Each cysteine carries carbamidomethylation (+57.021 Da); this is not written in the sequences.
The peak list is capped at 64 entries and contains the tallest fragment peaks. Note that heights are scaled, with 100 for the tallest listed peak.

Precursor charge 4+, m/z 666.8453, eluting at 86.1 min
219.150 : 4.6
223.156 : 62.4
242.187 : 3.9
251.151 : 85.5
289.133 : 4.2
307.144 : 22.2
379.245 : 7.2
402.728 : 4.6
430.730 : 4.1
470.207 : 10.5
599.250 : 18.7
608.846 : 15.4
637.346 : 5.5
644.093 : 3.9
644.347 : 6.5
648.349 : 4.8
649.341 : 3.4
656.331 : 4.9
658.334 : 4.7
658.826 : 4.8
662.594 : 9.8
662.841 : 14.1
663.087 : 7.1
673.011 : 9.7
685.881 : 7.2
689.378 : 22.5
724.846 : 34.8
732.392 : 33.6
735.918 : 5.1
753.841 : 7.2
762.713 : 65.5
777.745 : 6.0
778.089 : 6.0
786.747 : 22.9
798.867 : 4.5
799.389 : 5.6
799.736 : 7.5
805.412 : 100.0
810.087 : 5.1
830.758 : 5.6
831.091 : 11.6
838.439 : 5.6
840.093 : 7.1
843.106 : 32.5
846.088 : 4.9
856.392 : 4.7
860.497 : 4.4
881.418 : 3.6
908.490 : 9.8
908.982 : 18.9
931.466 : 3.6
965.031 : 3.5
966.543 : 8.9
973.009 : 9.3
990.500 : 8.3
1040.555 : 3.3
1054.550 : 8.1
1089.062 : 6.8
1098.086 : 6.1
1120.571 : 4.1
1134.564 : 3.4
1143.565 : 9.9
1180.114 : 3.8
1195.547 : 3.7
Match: HLKPGDRVAIEPGVPREVDEYCK (confidence 99%)
Chemical formula: C116H186N34O36S
Intensity explained: 74%
Bond coverage: 12 of 22
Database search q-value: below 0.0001
From protein: Sorbitol dehydrogenase (Sord, Q64442)
Protein positions: 85-107
Species: Mus musculus
Peak assignments:
219.150 : 4.6 "?"
223.156 : 62.4 "a2"
242.187 : 3.9 "internal LK"
251.151 : 85.5 "b2"
289.133 : 4.2 "y2-18"
307.144 : 22.2 "y2"
379.245 : 7.2 "b3"
402.728 : 4.6 "b7^2"
430.730 : 4.1 "?"
470.207 : 10.5 "y3"
599.250 : 18.7 "y4"
608.846 : 15.4 "b11^2"
637.346 : 5.5 "?"
644.093 : 3.9 "?"
644.347 : 6.5 "?"
648.349 : 4.8 "b6"
649.341 : 3.4 "?"
656.331 : 4.9 "?"
658.334 : 4.7 "?"
658.826 : 4.8 "?"
662.594 : 9.8 "precursor-17^4"
662.841 : 14.1 "precursor-17^4+i"
663.087 : 7.1 "precursor-17^4+2i"
673.011 : 9.7 "y17^3"
685.881 : 7.2 "b13^2"
689.378 : 22.5 "b19^3"
724.846 : 34.8 "y12^2"
732.392 : 33.6 "b20^3"
735.918 : 5.1 "?"
753.841 : 7.2 "?"
762.713 : 65.5 "y20^3"
777.745 : 6.0 "?"
778.089 : 6.0 "?"
786.747 : 22.9 "b21^3"
798.867 : 4.5 "?"
799.389 : 5.6 "?"
799.736 : 7.5 "?"
805.412 : 100.0 "y21^3"
810.087 : 5.1 "?"
830.758 : 5.6 "?"
831.091 : 11.6 "?"
838.439 : 5.6 "?"
840.093 : 7.1 "b22^3"
843.106 : 32.5 "y22^3"
846.088 : 4.9 "?"
856.392 : 4.7 "?"
860.497 : 4.4 "?"
881.418 : 3.6 "?"
908.490 : 9.8 "?"
908.982 : 18.9 "?"
931.466 : 3.6 "?"
965.031 : 3.5 "?"
966.543 : 8.9 "?"
973.009 : 9.3 "?"
990.500 : 8.3 "?"
1040.555 : 3.3 "?"
1054.550 : 8.1 "?"
1089.062 : 6.8 "?"
1098.086 : 6.1 "b20^2"
1120.571 : 4.1 "?"
1134.564 : 3.4 "y20-18^2"
1143.565 : 9.9 "y20^2"
1180.114 : 3.8 "?"
1195.547 : 3.7 "y9"

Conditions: The sample derives from Mus musculus. Sample conditions: material: primary hepatocytes; genotype: liver-specific Cluh knockout. Proteolysis was carried out with trypsin. Mass spectrometer: Q Exactive. Fragmentation method: HCD.